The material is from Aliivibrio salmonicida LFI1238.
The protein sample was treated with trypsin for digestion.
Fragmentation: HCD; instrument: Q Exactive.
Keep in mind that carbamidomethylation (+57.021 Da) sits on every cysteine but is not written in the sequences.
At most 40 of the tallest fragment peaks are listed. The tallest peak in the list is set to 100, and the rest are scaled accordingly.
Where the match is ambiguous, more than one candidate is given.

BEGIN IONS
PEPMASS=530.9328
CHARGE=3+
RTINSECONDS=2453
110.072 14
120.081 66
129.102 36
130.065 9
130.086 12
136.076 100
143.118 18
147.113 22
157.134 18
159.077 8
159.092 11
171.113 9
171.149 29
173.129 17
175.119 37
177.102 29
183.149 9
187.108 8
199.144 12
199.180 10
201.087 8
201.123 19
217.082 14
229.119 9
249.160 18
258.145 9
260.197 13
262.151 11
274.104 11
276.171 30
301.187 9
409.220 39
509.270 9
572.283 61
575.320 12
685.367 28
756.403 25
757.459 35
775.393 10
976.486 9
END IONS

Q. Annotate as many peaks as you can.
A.
| m/z | ion |
|---|---|
| 136.076 | immonium Y |
| 120.081 | immonium F |
| 572.283 | y4 |
| 409.220 | y3 |
| 175.119 | y1 |
| 171.149 | a2 |
| 685.367 | y5 |
| 756.403 | y6 |
| 201.123 | int(VT) |
| 173.129 | int(VT-CO) |
| 217.082 | int(TD) |
| 199.144 | b2 |
| 262.151 | y2 |
| 976.486 | y8 |
| 201.087 | int(AE) |

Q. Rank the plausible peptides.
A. VVTDAEGYALYFSR
Est. probability: 99%
Also possible: nothing close

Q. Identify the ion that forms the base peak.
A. m/z 136.076 = immonium Y; the immonium ion of tyrosine.

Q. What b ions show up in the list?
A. b2.

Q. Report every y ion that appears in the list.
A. y1, y2, y3, y4, y5, y6 and y8.